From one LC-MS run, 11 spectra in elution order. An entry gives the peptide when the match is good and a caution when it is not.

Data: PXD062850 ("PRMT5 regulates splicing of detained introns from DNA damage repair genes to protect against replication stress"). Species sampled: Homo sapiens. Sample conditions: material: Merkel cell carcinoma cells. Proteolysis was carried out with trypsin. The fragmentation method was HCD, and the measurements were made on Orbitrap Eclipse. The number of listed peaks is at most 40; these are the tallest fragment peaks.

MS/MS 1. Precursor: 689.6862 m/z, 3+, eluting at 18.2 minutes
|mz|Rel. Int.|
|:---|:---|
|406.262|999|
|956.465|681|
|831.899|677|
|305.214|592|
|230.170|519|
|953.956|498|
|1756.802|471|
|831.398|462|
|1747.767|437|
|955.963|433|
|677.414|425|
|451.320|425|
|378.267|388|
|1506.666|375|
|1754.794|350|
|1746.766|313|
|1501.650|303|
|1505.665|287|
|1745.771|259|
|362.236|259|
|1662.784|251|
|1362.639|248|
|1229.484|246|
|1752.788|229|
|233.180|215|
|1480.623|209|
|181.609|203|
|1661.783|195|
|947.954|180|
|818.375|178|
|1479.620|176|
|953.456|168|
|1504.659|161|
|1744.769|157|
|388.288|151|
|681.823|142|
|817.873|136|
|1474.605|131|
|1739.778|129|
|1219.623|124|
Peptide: unknown

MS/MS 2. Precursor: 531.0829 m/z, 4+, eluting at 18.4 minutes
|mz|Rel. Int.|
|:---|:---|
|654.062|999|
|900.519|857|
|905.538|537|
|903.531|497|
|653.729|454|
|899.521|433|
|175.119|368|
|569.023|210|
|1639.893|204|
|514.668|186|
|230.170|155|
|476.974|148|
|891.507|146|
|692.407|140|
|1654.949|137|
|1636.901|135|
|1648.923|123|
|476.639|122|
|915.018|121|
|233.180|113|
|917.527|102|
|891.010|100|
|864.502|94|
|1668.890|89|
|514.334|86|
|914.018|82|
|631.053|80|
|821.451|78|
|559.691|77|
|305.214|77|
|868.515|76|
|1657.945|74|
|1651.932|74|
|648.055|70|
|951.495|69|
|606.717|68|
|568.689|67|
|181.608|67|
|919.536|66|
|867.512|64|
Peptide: [TMTpro]-K[TMTpro]K[TMTpro]EELYLQR as its M+2 isotope (confidence 65%)
Peak annotations: 175.119 y(1) | 305.214 cleaved tag | 476.639 b(4) 3+ | 476.974 b(4) 3+ 13C | 514.334 b(5) 3+ | 514.668 b(5) 3+ 13C | 568.689 b(6) 3+ | 569.023 b(6) 3+ 13C | 692.407 y(5) | 821.451 y(6)

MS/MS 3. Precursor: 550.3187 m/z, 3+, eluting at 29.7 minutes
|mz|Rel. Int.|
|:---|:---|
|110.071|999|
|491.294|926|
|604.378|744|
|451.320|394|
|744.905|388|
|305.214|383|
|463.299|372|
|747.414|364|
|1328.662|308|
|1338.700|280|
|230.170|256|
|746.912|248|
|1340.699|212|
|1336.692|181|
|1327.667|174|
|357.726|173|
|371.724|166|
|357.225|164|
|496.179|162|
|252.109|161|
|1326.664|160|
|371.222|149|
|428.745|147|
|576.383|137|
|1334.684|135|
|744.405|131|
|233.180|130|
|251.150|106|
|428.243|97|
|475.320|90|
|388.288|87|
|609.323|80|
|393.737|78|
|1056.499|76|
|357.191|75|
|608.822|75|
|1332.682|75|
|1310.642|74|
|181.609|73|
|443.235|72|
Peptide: not identified

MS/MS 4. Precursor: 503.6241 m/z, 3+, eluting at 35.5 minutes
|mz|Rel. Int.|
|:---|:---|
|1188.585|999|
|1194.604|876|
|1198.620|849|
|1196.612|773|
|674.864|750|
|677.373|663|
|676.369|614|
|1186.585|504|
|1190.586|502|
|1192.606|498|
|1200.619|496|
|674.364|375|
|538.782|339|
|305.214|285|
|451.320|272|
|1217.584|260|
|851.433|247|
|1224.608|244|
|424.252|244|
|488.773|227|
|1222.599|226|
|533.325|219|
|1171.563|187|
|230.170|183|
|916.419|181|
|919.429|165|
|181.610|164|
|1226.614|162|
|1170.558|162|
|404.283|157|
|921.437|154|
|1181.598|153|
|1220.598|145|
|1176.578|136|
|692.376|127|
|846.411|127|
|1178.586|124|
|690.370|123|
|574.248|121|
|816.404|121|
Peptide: [TMTpro]-VEEFNRRVR (confidence 15%); alternatively [TMTpro]-VEENFLK[TMTpro] and a sodium ion in place of a proton (+21.982 Da), position not fixed by the fragments (confidence 15%)
Peak annotations (top candidate): 305.214 cleaved tag | 404.283 b(1) | 424.252 y(6) 2+ | 488.773 y(7) 2+ | 533.325 b(2)

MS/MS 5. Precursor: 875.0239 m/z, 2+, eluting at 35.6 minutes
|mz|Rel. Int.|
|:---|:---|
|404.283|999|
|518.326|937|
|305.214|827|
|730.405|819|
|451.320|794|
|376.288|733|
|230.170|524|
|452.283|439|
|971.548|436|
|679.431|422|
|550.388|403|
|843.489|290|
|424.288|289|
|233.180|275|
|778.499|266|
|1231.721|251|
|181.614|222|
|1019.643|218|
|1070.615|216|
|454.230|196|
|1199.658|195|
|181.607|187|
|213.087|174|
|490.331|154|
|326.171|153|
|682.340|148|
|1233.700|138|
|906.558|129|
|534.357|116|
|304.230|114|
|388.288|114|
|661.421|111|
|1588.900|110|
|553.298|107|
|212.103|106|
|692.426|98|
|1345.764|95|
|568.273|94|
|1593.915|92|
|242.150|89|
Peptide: [TMTpro]-VNPDLQVEVK[TMTpro] (confidence 99%)
Peak annotations: 212.103 internal NP | 213.087 internal PD | 242.150 internal LQ | 305.214 cleaved tag | 326.171 internal PDL | 376.288 a(1) | 404.283 b(1) | 451.320 y(1) | 454.230 internal PDLQ | 490.331 a(2) | 518.326 b(2) | 550.388 y(2) | 553.298 internal PDLQV | 661.421 y(3)-H2O | 679.431 y(3) | 682.340 internal PDLQVE | 730.405 b(4) | 778.499 y(4) | 843.489 b(5) | 906.558 y(5) | 971.548 b(6) | 1019.643 y(6) | 1070.615 b(7) | 1199.658 b(8) | 1231.721 y(8) | 1345.764 y(9)

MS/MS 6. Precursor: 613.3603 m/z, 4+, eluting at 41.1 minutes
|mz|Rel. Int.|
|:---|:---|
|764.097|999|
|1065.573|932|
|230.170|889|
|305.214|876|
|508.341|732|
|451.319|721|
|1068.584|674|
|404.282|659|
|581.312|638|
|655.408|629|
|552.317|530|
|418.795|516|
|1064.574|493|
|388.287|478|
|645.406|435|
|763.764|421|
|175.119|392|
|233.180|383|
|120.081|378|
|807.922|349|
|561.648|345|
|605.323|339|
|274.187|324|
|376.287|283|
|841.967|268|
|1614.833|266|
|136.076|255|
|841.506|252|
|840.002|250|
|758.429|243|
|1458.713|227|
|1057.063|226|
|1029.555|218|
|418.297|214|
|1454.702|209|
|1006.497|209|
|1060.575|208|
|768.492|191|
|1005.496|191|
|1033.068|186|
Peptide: [TMTpro]-VK[TMTpro]PLQDQNELFGK[TMTpro] plus a sodium ion in place of a proton (+21.982 Da), site not determined (confidence 90%)
Peak annotations: 120.081 immonium F | 305.214 cleaved tag | 376.287 a(1) | 404.282 b(1) | 418.795 b(2) 2+ | 451.319 y(1) | 508.341 y(2) | 581.312 y(7) 2+ | 645.406 b(6) 2+ | 655.408 y(3) | 768.492 y(4) | 807.922 y(11) 2+ | 841.967 b(9) 2+ | 1614.833 y(11)

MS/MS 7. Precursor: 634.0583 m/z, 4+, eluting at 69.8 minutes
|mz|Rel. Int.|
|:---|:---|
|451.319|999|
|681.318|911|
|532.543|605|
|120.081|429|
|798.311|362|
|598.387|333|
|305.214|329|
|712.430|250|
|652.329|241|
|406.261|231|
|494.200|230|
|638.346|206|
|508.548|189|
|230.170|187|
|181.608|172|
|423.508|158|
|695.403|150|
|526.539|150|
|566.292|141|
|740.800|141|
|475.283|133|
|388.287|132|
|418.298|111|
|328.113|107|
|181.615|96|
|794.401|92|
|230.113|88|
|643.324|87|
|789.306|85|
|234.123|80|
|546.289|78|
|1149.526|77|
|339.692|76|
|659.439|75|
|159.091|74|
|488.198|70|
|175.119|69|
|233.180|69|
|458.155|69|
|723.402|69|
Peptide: [TMTpro]-TC[Carbamidomethyl]DISFSDPDDLLNFK[TMTpro] with a calcium ion in place of two protons (+37.947 Da) (unlocalised) (confidence 90%)
Peak annotations: 120.081 immonium F | 305.214 cleaved tag | 406.261 b(1) | 451.319 y(1) | 566.292 b(2) | 598.387 y(2) | 643.324 y(8)-H2O 2+ | 652.329 y(8) 2+ | 681.318 b(3) | 695.403 y(3)-NH3 | 712.430 y(3) | 794.401 b(4)

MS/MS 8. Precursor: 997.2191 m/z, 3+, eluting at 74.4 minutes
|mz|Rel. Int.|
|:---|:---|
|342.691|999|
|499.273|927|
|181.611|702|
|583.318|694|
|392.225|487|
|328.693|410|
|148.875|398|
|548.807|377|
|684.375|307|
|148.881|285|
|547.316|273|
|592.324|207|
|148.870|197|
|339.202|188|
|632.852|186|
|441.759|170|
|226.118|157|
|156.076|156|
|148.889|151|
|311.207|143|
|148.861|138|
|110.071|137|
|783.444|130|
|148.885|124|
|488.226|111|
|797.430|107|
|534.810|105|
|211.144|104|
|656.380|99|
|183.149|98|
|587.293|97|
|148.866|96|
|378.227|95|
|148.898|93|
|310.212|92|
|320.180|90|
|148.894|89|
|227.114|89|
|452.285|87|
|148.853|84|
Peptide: [TMTpro]-QNHVVDVSVAVSTPAGLITPIVFNAH (confidence 90%)
Peak annotations: 110.071 immonium H | 156.076 y(1) | 183.149 internal PI-CO | 211.144 internal PI | 226.118 internal PAG | 227.114 y(2) | 310.212 internal PIV | 339.202 internal PAGL | 342.691 b(3) 2+ | 392.225 b(4) 2+ | 441.759 b(5) 2+ | 452.285 internal PAGLI | 488.226 y(4) | 499.273 b(6) 2+ | 547.316 b(2) | 548.807 b(7) 2+ | 583.318 b(8)-H2O 2+ | 587.293 y(5) | 592.324 b(8) 2+ | 632.852 b(9)-H2O 2+ | 656.380 a(3) | 684.375 b(3) | 783.444 b(4) | 797.430 y(7)

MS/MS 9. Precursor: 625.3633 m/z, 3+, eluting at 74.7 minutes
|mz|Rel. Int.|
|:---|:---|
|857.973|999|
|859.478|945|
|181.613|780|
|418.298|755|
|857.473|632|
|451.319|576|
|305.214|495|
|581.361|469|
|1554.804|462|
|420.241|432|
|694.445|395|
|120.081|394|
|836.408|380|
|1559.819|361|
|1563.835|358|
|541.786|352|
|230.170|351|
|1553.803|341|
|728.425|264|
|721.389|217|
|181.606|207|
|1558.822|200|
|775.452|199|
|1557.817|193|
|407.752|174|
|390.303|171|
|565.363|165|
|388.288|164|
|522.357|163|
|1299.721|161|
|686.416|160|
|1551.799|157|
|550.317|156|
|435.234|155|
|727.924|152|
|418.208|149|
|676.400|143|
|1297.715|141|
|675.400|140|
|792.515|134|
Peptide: [TMTpro]-DLLEVADVLEK[TMTpro] + a sodium ion in place of a proton (+21.982 Da) (site open) (confidence 40%)
Peak annotations: 305.214 cleaved tag | 420.241 b(1) | 451.319 y(1) | 550.317 y(7) 2+ | 727.924 y(10) 2+ | 728.425 y(10) 2+ 13C | 775.452 b(4) | 792.515 y(4)

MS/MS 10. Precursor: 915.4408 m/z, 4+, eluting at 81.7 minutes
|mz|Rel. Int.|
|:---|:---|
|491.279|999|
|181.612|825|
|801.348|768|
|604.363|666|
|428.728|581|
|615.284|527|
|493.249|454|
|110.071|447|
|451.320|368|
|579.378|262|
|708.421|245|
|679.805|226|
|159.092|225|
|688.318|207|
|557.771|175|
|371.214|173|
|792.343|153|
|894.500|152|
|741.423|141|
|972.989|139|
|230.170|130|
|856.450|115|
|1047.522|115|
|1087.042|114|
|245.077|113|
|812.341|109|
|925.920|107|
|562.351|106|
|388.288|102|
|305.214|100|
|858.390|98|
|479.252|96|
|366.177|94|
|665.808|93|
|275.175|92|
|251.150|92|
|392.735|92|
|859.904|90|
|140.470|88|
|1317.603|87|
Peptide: [TMTpro]-ADLHDEEDEQDILLAQDLEDMWEQK[TMTpro], carrying a sodium ion in place of a proton (+21.982 Da) at an undetermined site (confidence 90%)
Peak annotations: 110.071 immonium H | 159.092 immonium W | 245.077 internal DE | 251.150 internal LH | 305.214 cleaved tag | 366.177 internal DLH | 371.214 b(4) 2+ | 428.728 b(5) 2+ | 451.320 y(1) | 491.279 b(2) | 493.249 b(6) 2+ | 557.771 b(7) 2+ | 562.351 y(2)-NH3 | 579.378 y(2) | 604.363 b(3) | 615.284 b(8) 2+ | 679.805 b(9) 2+ | 708.421 y(3) | 741.423 b(4) | 792.343 b(11)-H2O 2+ | 801.348 b(11) 2+ | 856.450 b(5) | 859.904 y(11) 2+ | 894.500 y(4) | 972.989 y(13) 2+ | 1087.042 y(15) 2+ | 1317.603 b(20) 2+

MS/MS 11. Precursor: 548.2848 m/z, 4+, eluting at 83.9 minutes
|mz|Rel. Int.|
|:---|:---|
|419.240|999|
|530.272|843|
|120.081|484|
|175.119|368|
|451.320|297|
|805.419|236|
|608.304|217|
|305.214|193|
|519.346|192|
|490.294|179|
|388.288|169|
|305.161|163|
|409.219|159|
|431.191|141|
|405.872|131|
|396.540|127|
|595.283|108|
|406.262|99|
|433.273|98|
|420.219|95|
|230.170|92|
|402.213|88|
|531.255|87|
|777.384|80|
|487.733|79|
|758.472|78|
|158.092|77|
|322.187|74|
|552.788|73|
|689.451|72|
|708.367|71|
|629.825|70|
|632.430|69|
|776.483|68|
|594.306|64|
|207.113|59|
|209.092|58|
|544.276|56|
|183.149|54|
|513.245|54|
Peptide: [TMTpro]-QGFGELLQAVPLADSFR + a calcium ion in place of two protons (+37.947 Da) (site open) (confidence 90%)
Peak annotations: 120.081 immonium F | 158.092 y(1)-NH3 | 175.119 y(1) | 305.161 y(2)-NH3 | 305.214 cleaved tag | 322.187 y(2) | 409.219 y(3) | 433.273 b(1) | 490.294 b(2) | 595.283 y(5) | 708.367 y(6) | 777.384 y(14) 2+ | 805.419 y(7)